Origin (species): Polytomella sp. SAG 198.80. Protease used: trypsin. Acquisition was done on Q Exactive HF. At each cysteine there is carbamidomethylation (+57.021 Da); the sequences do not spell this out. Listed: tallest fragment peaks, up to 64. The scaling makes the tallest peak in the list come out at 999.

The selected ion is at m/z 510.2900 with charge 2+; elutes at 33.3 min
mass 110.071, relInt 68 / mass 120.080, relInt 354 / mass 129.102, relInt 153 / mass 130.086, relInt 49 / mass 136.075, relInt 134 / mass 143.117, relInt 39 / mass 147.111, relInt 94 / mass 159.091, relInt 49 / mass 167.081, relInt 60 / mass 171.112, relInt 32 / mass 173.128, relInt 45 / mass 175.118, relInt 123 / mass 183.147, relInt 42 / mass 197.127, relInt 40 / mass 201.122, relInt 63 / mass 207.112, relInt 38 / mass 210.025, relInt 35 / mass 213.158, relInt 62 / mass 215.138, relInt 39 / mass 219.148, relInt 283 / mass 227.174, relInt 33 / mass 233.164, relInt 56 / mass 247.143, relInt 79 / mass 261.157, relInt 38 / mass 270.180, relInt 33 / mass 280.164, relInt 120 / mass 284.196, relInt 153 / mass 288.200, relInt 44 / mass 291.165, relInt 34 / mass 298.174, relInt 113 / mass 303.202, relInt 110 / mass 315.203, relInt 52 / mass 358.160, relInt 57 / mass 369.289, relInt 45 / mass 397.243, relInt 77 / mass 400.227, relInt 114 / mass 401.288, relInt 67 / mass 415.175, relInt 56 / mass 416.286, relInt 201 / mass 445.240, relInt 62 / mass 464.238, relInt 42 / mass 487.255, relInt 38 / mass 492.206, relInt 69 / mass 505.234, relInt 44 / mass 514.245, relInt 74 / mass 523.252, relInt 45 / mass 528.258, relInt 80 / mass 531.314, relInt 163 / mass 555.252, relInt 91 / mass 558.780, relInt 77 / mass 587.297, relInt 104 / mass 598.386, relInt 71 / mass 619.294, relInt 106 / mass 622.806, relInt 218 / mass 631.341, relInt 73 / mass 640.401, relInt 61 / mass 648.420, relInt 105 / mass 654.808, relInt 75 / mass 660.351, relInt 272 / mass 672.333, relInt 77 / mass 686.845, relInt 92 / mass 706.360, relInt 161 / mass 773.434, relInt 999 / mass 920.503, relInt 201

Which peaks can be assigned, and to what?
147.111 y1 +K
303.202 y3 +GV
416.286 y4 +I
531.314 y5 +D
660.351 y6 +E
773.434 y7 +L
920.503 y8 +F
247.143 b2 +VF
129.102 y1-H2O
130.086 y1-NH3
219.148 a2
143.117 IG-CO internal
171.112 IG internal
233.164 FL-CO internal
261.157 FL internal
270.180 IGV internal
358.160 LED internal
120.080 F immonium

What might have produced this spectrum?
VFLEDIGVK
Conf.: near certain

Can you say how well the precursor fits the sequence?
Using the theoretical m/z of 510.2922, one obtains an error of -4.4 ppm.

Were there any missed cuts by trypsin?
No missed cleavages.

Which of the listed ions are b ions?
b2.

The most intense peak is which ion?
m/z: 773.434 | Ion: y7 | Description: the last 7 residues (LEDIGVK), charge 1+